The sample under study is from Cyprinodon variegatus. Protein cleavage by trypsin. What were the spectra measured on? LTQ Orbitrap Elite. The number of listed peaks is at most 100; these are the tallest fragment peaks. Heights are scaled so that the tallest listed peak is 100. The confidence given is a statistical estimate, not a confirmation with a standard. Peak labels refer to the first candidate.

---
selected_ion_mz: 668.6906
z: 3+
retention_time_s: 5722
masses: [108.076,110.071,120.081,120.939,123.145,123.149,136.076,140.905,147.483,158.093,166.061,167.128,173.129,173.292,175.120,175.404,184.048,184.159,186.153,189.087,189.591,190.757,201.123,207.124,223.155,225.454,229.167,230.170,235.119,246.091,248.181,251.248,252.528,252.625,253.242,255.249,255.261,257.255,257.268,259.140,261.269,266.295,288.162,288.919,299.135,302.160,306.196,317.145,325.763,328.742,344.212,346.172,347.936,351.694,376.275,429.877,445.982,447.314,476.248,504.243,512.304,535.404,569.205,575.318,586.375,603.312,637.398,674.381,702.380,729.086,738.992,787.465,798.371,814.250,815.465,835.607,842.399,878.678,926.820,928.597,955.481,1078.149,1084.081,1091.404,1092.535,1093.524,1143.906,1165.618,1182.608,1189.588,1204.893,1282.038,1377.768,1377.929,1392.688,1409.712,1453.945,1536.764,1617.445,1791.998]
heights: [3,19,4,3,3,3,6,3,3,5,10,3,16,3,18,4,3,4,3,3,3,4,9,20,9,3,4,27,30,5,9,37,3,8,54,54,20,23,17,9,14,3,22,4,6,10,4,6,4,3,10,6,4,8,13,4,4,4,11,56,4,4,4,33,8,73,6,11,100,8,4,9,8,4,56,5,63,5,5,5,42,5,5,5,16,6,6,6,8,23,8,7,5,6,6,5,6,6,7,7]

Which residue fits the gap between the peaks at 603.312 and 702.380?
A gap of 99.068 fits valine (V), residue mass 99.068.

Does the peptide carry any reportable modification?
Yes, the peptide carries a TMT 6/10/11-plex tag on the N-terminus and carbamidomethylation on C2.

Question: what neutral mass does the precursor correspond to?
That works out to 2003.050 Da: (m/z − 1.00728) × 3.

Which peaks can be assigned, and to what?
175.120 -> y1+; 842.399 -> y8+; 955.481 -> y9+; 1092.535 -> y10+; 1189.588 -> y11+; 344.212 -> b1+; 504.243 -> b2+; 603.312 -> b3+; 702.380 -> b4+; 815.465 -> b5+; 158.093 -> y1-NH3+; 259.140 -> y2-NH3+; 346.172 -> y3-NH3+; 476.248 -> a2+; 575.318 -> a3+; 674.381 -> a4+; 787.465 -> a5+; 189.087 -> int ST; 207.124 -> int PH-CO; 235.119 -> int PH; 317.145 -> int GSAT; 110.071 -> Imm-H; 136.076 -> Imm-Y; 230.170 -> cleaved tag

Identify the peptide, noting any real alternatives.
1. [+229.1629]-NC[+57.0215]VVLPHIGSATYSTR: 99%

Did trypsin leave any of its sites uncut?
None were missed.

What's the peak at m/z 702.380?
Assignment for m/z 702.380: b4+, i.e. the first 4 residues (NCVV), charge 1+.

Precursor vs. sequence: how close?
Calculated m/z 668.6893 implies an error of +1.9 ppm.